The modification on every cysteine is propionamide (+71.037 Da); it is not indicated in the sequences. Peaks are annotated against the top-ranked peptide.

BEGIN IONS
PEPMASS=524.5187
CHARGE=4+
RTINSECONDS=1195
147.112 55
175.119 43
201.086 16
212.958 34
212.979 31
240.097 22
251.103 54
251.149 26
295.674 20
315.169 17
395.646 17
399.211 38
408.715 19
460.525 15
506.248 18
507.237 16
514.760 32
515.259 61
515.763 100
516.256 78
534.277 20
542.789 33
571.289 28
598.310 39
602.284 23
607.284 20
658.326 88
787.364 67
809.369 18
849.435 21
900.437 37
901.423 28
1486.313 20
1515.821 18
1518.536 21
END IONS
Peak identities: y1 at 175.119, y3 at 399.211, y5 at 571.289, y6 at 658.326, y7 at 787.364, y8 at 900.437, y9²⁺ at 514.760, b10²⁺ at 534.277, b11²⁺ at 598.310, y9-NH3²⁺ at 506.248, y11-NH3²⁺ at 607.284, b5-H2O²⁺ at 295.674
Best hit: TKLHQISGSDQLESTAHSR (0.90)
Molecular formula: C86H143N29O32 | Calculated mass: 2094.0454 Da | Precursor error: +0.1 ppm | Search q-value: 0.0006 | Organism: Bos taurus | Measured neutral mass: 2094.046 Da

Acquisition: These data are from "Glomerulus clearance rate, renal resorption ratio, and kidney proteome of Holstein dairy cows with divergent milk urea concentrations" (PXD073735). The origin of the sample is Bos taurus. Sample conditions: strain: German Holstein; material: kidney cortex and medulla; medium: total mixed ration, 15% crude protein. The proteins underwent trypsin digestion. Measurements were performed with Q Exactive HF as the instrument.